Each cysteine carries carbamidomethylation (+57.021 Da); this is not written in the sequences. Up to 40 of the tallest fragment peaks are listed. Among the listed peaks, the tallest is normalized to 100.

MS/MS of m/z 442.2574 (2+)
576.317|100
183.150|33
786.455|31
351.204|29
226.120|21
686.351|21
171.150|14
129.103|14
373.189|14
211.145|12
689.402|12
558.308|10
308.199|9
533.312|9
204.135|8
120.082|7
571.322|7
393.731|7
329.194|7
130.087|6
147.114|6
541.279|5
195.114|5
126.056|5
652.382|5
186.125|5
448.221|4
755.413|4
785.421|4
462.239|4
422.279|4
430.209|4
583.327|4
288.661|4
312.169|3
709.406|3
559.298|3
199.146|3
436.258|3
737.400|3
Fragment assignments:
F immonium: 120.082
y1-H2O: 129.103
y1-NH3: 130.087
y1: 147.114
int(PL-CO): 183.150
y2-H2O: 186.125
b2: 195.114
y2: 204.135
int(PL): 211.145
int(PQ): 226.120
y5^2: 288.661
b3: 308.199
y3: 351.204
int(PQF): 373.189
y7^2: 393.731
int(PQFG): 430.209
int(PLPQ): 436.258
y4-NH3: 462.239
b5: 533.312
y5: 576.317
int(PLPQF): 583.327
y6: 689.402
a7: 709.406
b7: 737.400
y7: 786.455
Best hit: PPLPQFGK
Estimated confidence: very strong, 99%
Not ruled out: none in contention
Mods: none
Calculated mass: 882.4963 Da
Explained intensity: 78%
Source protein: Creatine kinase S-type, mitochondrial (CKMT2, P17540)
Taxon: Homo sapiens
Precursor neutral mass: 882.500 Da
Residues the ladder does not order: P4-Q5

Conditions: The sample derives from Homo sapiens. The experiment used HCD for fragmentation.